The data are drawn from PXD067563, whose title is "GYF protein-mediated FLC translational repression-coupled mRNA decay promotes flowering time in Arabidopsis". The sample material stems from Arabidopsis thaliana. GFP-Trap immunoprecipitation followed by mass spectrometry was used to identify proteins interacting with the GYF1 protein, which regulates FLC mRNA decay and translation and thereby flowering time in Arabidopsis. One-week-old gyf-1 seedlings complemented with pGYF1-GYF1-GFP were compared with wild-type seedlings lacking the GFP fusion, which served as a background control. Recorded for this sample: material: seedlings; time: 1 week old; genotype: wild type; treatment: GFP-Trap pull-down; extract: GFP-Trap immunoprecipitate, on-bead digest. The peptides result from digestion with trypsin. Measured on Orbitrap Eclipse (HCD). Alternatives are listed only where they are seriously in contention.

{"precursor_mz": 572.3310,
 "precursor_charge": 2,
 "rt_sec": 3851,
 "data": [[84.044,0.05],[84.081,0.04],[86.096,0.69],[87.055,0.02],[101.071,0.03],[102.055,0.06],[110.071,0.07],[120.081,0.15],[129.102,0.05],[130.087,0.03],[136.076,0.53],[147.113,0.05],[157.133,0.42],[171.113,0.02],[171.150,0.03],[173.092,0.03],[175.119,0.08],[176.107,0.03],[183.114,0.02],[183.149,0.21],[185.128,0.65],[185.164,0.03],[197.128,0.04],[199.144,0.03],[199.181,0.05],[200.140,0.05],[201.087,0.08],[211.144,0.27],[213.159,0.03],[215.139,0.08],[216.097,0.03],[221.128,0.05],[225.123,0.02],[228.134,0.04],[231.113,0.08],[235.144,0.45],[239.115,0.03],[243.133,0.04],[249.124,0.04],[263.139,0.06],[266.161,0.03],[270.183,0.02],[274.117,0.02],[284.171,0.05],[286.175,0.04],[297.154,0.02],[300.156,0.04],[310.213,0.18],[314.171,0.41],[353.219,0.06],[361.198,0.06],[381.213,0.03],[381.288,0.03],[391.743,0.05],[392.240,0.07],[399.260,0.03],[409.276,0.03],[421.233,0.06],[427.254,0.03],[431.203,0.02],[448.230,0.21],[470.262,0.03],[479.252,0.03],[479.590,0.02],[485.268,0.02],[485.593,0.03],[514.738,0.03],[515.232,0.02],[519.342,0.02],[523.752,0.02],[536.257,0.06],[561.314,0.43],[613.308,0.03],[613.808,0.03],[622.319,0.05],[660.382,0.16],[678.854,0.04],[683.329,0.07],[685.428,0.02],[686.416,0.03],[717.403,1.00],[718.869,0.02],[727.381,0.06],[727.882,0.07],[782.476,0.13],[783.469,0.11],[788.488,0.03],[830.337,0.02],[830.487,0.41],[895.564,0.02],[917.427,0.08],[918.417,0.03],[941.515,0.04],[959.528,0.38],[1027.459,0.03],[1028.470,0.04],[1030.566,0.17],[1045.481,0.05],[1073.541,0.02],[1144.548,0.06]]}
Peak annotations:
175.119 → y1
361.198 → y2
448.230 → y3
561.314 → y4
660.382 → y5
717.403 → y6
830.487 → y7
959.528 → y8
1030.566 → y9
185.128 → b2
314.171 → b3
427.254 → b4
431.203 → y3-NH3
941.515 → y8-H2O
157.133 → a2
286.175 → a3
399.260 → a4
171.113 → LG internal
173.092 → AE-CO internal
185.164 → VL-CO internal
201.087 → AE internal
213.159 → VL internal
215.139 → EL-CO internal
225.123 → EL-H2O internal
243.133 → EL internal
270.183 → LGV internal
274.117 → SW internal
300.156 → ELG internal
84.044 → immonium E-H2O
86.096 → immonium L/I
102.055 → immonium E
Suggested sequence: LAELGVLSWR
P(correct): 0.99
Competing matches: -
Monoisotopic mass: 1142.6448 Da; Bond coverage: 9 of 9; Measured neutral mass: 1142.647 Da; Residues the ladder does not order: none
Probable co-eluting peptide: YVPLVVQSFFDHHK (3+), giving y1 147.113, b2 263.139, y2 284.171, y3 421.233, y4 536.257, y5 683.329, y7 917.427, y8 1045.481, y9 1144.548